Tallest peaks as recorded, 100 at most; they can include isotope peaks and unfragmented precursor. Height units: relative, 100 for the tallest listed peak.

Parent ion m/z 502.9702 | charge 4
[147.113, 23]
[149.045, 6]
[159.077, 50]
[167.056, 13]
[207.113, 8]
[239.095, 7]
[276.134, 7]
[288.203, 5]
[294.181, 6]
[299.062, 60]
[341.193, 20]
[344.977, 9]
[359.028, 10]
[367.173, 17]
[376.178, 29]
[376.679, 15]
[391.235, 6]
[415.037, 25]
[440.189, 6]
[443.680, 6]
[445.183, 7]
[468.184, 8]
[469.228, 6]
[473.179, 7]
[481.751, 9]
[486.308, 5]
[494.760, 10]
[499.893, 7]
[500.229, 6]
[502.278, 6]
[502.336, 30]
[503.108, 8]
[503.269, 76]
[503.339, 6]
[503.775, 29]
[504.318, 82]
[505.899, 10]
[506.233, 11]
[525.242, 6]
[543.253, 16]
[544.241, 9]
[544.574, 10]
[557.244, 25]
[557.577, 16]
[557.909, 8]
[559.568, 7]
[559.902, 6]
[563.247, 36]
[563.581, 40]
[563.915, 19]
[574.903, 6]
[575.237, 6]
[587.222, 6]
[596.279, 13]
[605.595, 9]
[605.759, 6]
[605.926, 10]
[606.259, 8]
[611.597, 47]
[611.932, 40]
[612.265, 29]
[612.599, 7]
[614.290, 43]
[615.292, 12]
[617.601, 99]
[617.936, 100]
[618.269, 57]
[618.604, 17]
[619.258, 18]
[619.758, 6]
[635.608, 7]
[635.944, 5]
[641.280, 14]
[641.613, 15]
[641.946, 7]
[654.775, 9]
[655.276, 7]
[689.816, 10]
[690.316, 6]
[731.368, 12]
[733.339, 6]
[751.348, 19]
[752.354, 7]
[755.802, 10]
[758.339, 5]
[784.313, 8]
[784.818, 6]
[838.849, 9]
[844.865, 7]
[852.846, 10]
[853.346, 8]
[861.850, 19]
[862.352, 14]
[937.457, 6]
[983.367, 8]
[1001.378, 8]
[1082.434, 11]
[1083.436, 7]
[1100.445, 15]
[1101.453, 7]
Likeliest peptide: SAYGDHNC(nem)VSVHASDGHK (0.99)
PTMs: N-ethylmaleimide on C8 | Monoisotopic mass: 2007.8493 Da | Matched intensity: 46% | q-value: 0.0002 | Protein match: Lethal(2) giant larvae protein (l(2)gl, P08111) | Species: Drosophila melanogaster | Measured neutral mass: 2007.852 Da
Labelled peaks: y1+ at 147.113, b2+ at 159.077, y3+ at 341.193, y7-H2O++ at 367.173, y7++ at 376.178, y7++ M+1 at 376.679, y9++ at 469.228, int. YGDH at 473.179, y13+++ at 505.899, y13+++ M+1 at 506.233, y5-H2O+ at 525.242, y5+ at 543.253, y14+++ at 544.241, y14+++ M+1 at 544.574, y15+++ at 563.247, y15+++ M+1 at 563.581, y15+++ M+2 at 563.915, y6-H2O+ at 596.279, y6+ at 614.290, y6+ M+1 at 615.292, y16+++ at 617.601, y16+++ M+1 at 617.936, y16+++ M+2 at 618.269, y16+++ M+3 at 618.604, y17+++ at 641.280, y17+++ M+1 at 641.613, y17+++ M+2 at 641.946, y12++ at 689.816, y12++ M+1 at 690.316, y7-H2O+ at 733.339, y7+ at 751.348, y7+ M+1 at 752.354, y13++ at 758.339, y9+ at 937.457

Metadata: Sample origin: Drosophila melanogaster. Digestion was done with trypsin. Fragmentation: HCD; instrument: Q Exactive Plus.